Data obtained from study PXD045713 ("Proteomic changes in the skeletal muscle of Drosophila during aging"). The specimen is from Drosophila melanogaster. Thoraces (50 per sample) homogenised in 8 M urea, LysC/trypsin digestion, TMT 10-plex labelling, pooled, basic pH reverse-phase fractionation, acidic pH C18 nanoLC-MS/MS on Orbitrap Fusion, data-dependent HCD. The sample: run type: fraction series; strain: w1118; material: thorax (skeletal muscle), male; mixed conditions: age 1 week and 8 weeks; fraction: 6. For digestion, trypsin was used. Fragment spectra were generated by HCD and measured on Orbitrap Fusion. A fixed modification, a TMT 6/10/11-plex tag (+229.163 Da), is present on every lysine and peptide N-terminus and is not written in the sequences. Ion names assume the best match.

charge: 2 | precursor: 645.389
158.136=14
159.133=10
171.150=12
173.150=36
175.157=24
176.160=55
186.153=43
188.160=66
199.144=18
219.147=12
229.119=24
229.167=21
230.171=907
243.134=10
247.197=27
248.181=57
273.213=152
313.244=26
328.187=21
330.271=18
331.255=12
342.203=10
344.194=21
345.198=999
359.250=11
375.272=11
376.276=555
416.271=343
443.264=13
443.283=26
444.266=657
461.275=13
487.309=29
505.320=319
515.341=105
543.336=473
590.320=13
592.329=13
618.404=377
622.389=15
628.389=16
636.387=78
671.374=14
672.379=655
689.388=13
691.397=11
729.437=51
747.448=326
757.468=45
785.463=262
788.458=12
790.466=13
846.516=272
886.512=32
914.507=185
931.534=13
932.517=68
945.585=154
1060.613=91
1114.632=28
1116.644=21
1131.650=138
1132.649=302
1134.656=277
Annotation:
- 376.276: y1
- 505.320: y2
- 618.404: y3
- 747.448: y4
- 846.516: y5
- 945.585: y6
- 345.198: b1
- 444.266: b2
- 543.336: b3
- 672.379: b4
- 785.463: b5
- 914.507: b6
- 359.250: y1-NH3
- 487.309: y2-H2O
- 729.437: y4-H2O
- 416.271: a2
- 515.341: a3
- 757.468: a5
- 886.512: a6
- 636.387: prec-H2O 2+
- 171.150: int(VV-CO)
- 199.144: int(VV)
- 229.119: int(VE)
- 243.134: int(EL)
- 328.187: int(VVE)
- 342.203: int(VEL)
- 230.171: cleaved tag
Plausible peptides:
#1 DVVELEK (0.50)
#2 DVVEIEK (0.50)
Measured neutral mass: 1288.763 Da